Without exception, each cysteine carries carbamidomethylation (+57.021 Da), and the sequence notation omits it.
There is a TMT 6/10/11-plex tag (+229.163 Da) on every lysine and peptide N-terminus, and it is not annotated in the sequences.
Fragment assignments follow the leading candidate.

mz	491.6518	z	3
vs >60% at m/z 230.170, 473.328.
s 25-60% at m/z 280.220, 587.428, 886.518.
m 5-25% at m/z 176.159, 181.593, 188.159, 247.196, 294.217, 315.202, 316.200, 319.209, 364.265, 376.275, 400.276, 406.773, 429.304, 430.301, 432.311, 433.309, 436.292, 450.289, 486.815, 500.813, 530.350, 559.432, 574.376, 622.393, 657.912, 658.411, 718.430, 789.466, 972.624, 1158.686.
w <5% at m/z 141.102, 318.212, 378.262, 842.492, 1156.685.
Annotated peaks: {"230.17": "cleaved tag", "294.22": "b1++", "376.28": "y1+", "378.26": "b3++", "406.77": "b4++", "450.29": "b5++", "473.33": "y2+", "500.81": "b6++", "559.43": "a1+", "574.38": "y3+", "587.43": "b1+", "718.43": "y5+", "789.47": "y6+", "886.52": "y7+"}
Hits:
1. KPAGSTPK | 99%
Modifications: only the fixed ones | Chemical formula: C58[13C]12H120N13[15N]3O17 | Error: +0.3 ppm | Cleavages seen: 7 of 7 | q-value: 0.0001 | Order not fixed by the main ion series: none

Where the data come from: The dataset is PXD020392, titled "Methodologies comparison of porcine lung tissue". This one is from Sus scrofa domesticus. Conditions of this sample: material: lung tissue; tmt mix: control and hydrogen sulfide inhalation lung samples; fraction: fraction 4. The proteins were cleaved with trypsin. MS2 spectra: HCD, acquired on Orbitrap Fusion Lumos.